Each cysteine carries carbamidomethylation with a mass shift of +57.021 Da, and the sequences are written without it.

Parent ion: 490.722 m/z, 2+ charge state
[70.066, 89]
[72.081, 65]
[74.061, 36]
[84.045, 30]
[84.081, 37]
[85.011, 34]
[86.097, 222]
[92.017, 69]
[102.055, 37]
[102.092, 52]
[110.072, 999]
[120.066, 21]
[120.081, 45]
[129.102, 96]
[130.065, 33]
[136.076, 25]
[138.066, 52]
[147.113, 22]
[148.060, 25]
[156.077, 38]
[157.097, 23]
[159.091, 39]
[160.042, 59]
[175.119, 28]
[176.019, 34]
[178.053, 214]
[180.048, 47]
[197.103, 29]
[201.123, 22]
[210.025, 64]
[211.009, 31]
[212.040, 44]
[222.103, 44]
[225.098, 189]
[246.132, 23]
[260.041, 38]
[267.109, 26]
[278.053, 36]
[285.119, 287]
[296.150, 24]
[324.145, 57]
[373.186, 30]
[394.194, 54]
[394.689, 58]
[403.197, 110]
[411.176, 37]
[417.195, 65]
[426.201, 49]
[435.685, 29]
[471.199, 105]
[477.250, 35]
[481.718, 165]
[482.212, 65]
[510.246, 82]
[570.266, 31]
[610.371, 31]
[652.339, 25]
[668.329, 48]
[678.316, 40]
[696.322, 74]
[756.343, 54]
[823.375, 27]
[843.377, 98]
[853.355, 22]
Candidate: HSWVWHE
Assignment confidence: firm, 99%
Elemental formula: C47H57N13O11; Bonds covered: 6 of 6; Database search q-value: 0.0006; Protein match: Lysyl oxidase homolog 3 (LOXL3, P58215); Residues: 599-605; Organism: Homo sapiens; Specificity: one end was not made by the enzyme; Order not fixed by the main ion series: none
Assignments: 72.081 = imm(V); 84.045 = imm(E-H2O); 102.055 = imm(E); 110.072 = imm(H); 148.060 = y1; 159.091 = imm(W); 197.103 = a2; 225.098 = b2; 267.109 = y2-H2O; 285.119 = y2; 296.150 = int. WH-CO; 324.145 = int. WH; 373.186 = int. SWV; 411.176 = b3; 417.195 = b6++; 471.199 = y3; 481.718 = p-H2O++; 482.212 = p-NH3++; 510.246 = b4; 570.266 = y4; 668.329 = a5; 678.316 = b5-H2O; 696.322 = b5; 756.343 = y5; 843.377 = y6

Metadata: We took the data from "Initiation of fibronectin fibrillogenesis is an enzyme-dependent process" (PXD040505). Organism: Homo sapiens. enzyme=trypsin. How were the ions fragmented? By HCD.